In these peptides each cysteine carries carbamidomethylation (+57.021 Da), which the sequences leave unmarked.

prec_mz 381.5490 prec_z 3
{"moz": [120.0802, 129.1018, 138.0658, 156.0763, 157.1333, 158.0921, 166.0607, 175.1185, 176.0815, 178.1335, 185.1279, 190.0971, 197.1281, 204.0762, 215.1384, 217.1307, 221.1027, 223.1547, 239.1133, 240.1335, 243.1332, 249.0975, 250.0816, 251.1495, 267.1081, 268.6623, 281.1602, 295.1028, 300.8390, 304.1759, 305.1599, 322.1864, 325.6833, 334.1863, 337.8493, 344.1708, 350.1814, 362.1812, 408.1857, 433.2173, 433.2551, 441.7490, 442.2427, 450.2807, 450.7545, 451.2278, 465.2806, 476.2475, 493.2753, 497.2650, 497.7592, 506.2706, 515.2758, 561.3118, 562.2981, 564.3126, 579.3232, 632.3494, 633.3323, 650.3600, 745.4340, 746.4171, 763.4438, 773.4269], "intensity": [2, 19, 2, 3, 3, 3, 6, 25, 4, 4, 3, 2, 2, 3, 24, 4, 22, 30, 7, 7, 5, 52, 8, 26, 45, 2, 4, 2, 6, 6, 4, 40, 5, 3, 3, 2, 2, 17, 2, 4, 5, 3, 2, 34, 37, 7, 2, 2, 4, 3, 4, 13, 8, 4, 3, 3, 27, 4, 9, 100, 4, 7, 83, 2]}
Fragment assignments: 120.0802 (imm. F) | 157.1333 (LA-CO internal) | 158.0921 (y1-NH3) | 175.1185 (y1) | 185.1279 (LA internal) | 215.1384 (a2) | 217.1307 (y3-NH3(2+)) | 223.1547 (HL-CO internal) | 239.1133 (EH-CO internal) | 243.1332 (b2) | 249.0975 (EH-H2O internal) | 251.1495 (HL internal) | 267.1081 (EH internal) | 281.1602 (y4-H2O(2+)) | 300.8390 (y7(3+)) | 304.1759 (y2-H2O) | 305.1599 (y2-NH3) | 322.1864 (y2) | 325.6833 (y5(2+)) | 362.1812 (b3-H2O) | 433.2551 (y3-NH3) | 441.7490 (y7-H2O(2+)) | 442.2427 (y7-NH3(2+)) | 450.2807 (y3) | 450.7545 (y7(2+)) | 451.2278 (EHLA internal) | 465.2806 (a4) | 476.2475 (b8-NH3(2+)) | 493.2753 (b4) | 506.2706 (y8-H2O(2+)) | 515.2758 (y8(2+)) | 561.3118 (y4-H2O) | 562.2981 (y4-NH3) | 564.3126 (b5) | 579.3232 (y4) | 632.3494 (y5-H2O) | 633.3323 (y5-NH3) | 650.3600 (y5) | 745.4340 (y6-H2O) | 746.4171 (y6-NH3) | 763.4438 (y6)
Suggested sequence: LEHLAEKFR, 99%
Modified residues: none
Precursor mass error: +0.7 ppm
Matched intensity: 86%
Bonds covered: 8 of 8
From protein: Alpha-actinin-2 (ACTN2, P35609)

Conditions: The sample was prepared from Homo sapiens. Sample conditions: clinical group: histologically normal; time: fetal; material: heart; extract: basic reversed-phase peptide fractionation; method: basic reversed-phase fractionation, LTQ Orbitrap Elite; fraction: 06. enzyme=trypsin. Which fragmentation method? HCD.